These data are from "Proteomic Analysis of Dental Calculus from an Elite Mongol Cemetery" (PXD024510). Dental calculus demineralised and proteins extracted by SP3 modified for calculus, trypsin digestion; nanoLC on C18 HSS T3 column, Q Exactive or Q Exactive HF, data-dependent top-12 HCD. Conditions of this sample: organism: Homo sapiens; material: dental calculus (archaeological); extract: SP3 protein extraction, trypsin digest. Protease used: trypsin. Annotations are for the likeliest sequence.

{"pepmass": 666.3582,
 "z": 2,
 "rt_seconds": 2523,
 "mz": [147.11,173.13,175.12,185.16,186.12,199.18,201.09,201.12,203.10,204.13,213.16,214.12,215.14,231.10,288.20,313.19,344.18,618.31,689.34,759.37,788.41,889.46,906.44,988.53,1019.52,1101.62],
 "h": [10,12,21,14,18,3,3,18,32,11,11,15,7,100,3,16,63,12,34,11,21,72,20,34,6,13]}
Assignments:
y1 +K: 147.11
y2 +G: 204.13
y6: 618.31
y7 +A: 689.34
y8 +V: 788.41
y9 +T: 889.46
y10 +V: 988.53
y11 +L: 1101.62
b2 +TE: 231.10
b3 +L: 344.18
y2-H2O: 186.12
a2: 203.10
internal VT-CO: 173.13
internal LV-CO: 185.16
internal VT: 201.12
internal LV: 213.16
Match: TELVTVAADEVGK
Match confidence: confident
Modifications: none; Error: +2.9 ppm; Matched intensity: 82%; Measured neutral mass: 1330.702 Da